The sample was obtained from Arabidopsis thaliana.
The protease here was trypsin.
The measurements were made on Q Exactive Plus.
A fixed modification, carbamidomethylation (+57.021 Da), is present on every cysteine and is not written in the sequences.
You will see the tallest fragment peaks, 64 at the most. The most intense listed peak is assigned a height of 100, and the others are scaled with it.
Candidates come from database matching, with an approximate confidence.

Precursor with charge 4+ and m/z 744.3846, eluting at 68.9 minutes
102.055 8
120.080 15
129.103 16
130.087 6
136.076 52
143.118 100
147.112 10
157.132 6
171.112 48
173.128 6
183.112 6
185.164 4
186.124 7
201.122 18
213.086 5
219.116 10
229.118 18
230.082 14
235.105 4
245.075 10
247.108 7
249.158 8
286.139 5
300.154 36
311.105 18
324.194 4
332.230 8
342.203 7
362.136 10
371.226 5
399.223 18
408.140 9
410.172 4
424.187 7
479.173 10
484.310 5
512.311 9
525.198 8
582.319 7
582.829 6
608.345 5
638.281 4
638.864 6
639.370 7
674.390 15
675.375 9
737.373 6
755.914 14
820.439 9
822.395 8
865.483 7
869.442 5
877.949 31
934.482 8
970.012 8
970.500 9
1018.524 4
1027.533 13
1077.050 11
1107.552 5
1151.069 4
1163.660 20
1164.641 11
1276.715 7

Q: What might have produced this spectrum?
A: GIEVLYM(+15.99)VDAIDEYAIGQLKEFEGKK [0.99]

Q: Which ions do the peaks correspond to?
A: [(102.06, "imm(E)"), (120.08, "imm(F)"), (129.10, "y1-H2O"), (130.09, "y1-NH3"), (136.08, "imm(Y)"), (143.12, "a2"), (147.11, "y1"), (171.11, "b2"), (186.12, "int(GK)"), (201.12, "int(EV-CO)"), (219.12, "int(M(+15.99)V-CO)"), (229.12, "int(EV)"), (235.11, "int(YA)"), (245.08, "int(DE)"), (247.11, "int(M(+15.99)V)"), (286.14, "int(VDA)"), (300.15, "b3"), (311.11, "int(YM(+15.99))"), (324.19, "int(IEV-H2O)"), (332.23, "y3"), (342.20, "int(IEV)"), (362.14, "int(M(+15.99)VD)"), (371.23, "a4"), (399.22, "b4"), (408.14, "int(DEY)"), (410.17, "int(YM(+15.99)V)"), (424.19, "int(LYM(+15.99))"), (479.17, "int(DEYA)"), (484.31, "a5"), (512.31, "b5"), (525.20, "int(YM(+15.99)VD)"), (582.32, "y10++"), (608.35, "y5"), (638.86, "y11++"), (639.37, "y11++ isotope"), (674.39, "y12++"), (675.38, "b6"), (737.37, "y6"), (755.91, "y13++"), (820.44, "y14++"), (822.40, "b7"), (865.48, "y7"), (869.44, "y15-NH3++"), (877.95, "y15++"), (934.48, "y16++"), (970.01, "y17++"), (1018.52, "y18-H2O++"), (1027.53, "y18++"), (1077.05, "y19++"), (1107.55, "b10"), (1163.66, "y10"), (1276.72, "y11")]

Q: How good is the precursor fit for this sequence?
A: Calculated m/z: 744.3834; error: +1.6 ppm.

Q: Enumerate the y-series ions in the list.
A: y1, y3, y5, y6, y7, y10, y11, y12, y13, y14, y15, y16, y17, y18 and y19.

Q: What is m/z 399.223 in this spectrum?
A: For m/z 399.223, the assignment is b4: the first 4 residues (GIEV), charge 1+.

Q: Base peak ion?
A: At m/z 143.118: a2, corresponding to the first 2 residues (GI), charge 1+, minus CO.